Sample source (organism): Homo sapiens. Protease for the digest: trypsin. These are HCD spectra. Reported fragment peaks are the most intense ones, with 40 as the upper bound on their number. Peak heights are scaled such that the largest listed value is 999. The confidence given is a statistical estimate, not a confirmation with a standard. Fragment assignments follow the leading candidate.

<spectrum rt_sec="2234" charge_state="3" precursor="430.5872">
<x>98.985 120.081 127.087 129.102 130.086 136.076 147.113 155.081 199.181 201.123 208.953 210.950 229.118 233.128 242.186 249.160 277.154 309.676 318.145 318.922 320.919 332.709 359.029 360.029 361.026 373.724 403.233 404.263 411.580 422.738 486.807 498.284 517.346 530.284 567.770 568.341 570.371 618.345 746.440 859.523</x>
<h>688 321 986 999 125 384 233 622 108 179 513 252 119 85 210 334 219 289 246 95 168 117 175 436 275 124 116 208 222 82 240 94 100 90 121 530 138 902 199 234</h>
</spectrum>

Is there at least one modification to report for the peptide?
No reportable modification.

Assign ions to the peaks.
y1 +K 147.113, y6 618.345, y6(2+) 309.676, y7 +K 746.440, y7(2+) 373.724, y8 +L 859.523, y9(2+) +I 486.807, y10(2+) +Y 568.341, y11(3+) +P 411.580, b2 +GP 155.081, b3 +Y 318.145, y1-18 129.102, y1-17 130.086, a2 127.087, int. LK 242.186, int. YI-28 249.160, int. YI 277.154, immonium Y 136.076

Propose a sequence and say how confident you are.
GPYILKPTSSVK (firm)